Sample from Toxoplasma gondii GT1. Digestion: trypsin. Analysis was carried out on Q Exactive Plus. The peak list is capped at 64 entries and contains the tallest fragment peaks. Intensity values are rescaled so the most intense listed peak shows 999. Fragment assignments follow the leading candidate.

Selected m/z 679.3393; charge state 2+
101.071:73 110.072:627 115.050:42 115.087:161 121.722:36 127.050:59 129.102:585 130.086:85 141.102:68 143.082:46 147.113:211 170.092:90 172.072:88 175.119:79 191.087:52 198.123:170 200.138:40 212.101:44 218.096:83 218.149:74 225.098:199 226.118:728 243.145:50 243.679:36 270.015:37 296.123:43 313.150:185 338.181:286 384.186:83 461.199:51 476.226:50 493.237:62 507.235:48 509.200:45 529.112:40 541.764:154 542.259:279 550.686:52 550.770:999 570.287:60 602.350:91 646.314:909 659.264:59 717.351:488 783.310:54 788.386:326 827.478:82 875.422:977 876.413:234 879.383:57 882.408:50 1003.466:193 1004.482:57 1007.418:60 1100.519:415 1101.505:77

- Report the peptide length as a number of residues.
  14 residues long.

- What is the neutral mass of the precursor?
  By the relation M = (m/z − 1.00728) × 2, M is 1356.664 Da.

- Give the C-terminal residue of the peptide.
  R (arginine).

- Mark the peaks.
  - 175.12: y1 +R
- 646.31: y6
- 717.35: y7 +A
- 788.39: y8 +A
- 875.42: y9 +S
- 1003.47: y10 +Q
- 1100.52: y11 +P
- 550.77: y11^2+
- 570.29: b6
- 493.24: y10-18^2+
- 541.76: y11-18^2+
- 542.26: y11-17^2+
- 127.05: b2-18
- 115.09: int. AA-28
- 143.08: int. AA
- 198.12: int. PQ-28
- 226.12: int. PQ
- 313.15: int. PQS
- 384.19: int. PQSA
- 101.07: immonium Q

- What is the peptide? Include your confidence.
    SGLPQSAAPTGSER [confident, 99%]

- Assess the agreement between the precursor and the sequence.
  theoretical_mz=679.3390; error=+0.5 ppm.

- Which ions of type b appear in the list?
  b6.